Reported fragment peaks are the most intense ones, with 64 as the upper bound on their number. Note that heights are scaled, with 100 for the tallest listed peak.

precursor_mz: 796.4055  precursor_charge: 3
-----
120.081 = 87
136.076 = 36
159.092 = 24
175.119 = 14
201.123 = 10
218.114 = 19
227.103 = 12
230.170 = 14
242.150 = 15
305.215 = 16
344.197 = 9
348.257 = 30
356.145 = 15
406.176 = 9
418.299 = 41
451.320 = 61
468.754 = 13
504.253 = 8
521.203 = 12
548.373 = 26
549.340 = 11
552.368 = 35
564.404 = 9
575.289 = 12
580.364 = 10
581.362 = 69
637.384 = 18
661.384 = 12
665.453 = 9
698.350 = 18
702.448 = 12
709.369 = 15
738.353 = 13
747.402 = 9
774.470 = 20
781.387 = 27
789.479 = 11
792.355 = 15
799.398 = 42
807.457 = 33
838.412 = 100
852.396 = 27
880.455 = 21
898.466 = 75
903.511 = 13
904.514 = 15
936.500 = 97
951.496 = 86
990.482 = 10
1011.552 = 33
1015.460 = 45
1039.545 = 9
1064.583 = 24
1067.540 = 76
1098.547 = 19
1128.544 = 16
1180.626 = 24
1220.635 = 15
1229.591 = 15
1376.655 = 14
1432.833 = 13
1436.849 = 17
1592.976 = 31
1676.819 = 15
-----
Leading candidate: (tmtpro)-FMDTVIFTLYNYASNQR
Match probability: 0.99
Theoretical neutral mass: 2386.1952 Da; Bonds covered: 12 of 16; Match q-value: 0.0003
Interpreted peaks:
-----
120.081 = 87 "imm F"
136.076 = 36 "imm Y"
159.092 = 24 "?"
175.119 = 14 "y1"
201.123 = 10 "?"
218.114 = 19 "?"
227.103 = 12 "?"
230.170 = 14 "?"
242.150 = 15 "?"
305.215 = 16 "cleaved tag"
344.197 = 9 "?"
348.257 = 30 "?"
356.145 = 15 "?"
406.176 = 9 "?"
418.299 = 41 "?"
451.320 = 61 "?"
468.754 = 13 "?"
504.253 = 8 "y4"
521.203 = 12 "?"
548.373 = 26 "?"
549.340 = 11 "?"
552.368 = 35 "?"
564.404 = 9 "?"
575.289 = 12 "y5"
580.364 = 10 "?"
581.362 = 69 "?"
637.384 = 18 "?"
661.384 = 12 "?"
665.453 = 9 "?"
698.350 = 18 "b3"
702.448 = 12 "?"
709.369 = 15 "?"
738.353 = 13 "y6"
747.402 = 9 "?"
774.470 = 20 "?"
781.387 = 27 "b4-H2O"
789.479 = 11 "?"
792.355 = 15 "?"
799.398 = 42 "b4"
807.457 = 33 "?"
838.412 = 100 "?"
852.396 = 27 "y7"
880.455 = 21 "b5-H2O"
898.466 = 75 "b5"
903.511 = 13 "?"
904.514 = 15 "?"
936.500 = 97 "?"
951.496 = 86 "?"
990.482 = 10 "?"
1011.552 = 33 "b6"
1015.460 = 45 "y8"
1039.545 = 9 "?"
1064.583 = 24 "?"
1067.540 = 76 "?"
1098.547 = 19 "?"
1128.544 = 16 "y9"
1180.626 = 24 "?"
1220.635 = 15 "?"
1229.591 = 15 "y10"
1376.655 = 14 "y11"
1432.833 = 13 "?"
1436.849 = 17 "?"
1592.976 = 31 "?"
1676.819 = 15 "?"
-----

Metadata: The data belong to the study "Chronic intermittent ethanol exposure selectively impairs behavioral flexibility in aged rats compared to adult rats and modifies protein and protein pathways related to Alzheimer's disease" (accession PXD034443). Organism(s): Rattus norvegicus. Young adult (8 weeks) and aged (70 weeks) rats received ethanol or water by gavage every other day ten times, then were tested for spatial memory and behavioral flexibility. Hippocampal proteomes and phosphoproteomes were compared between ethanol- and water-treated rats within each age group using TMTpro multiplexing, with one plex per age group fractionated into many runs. The proteins were cleaved with trypsin. What were the spectra measured on? Q Exactive HF.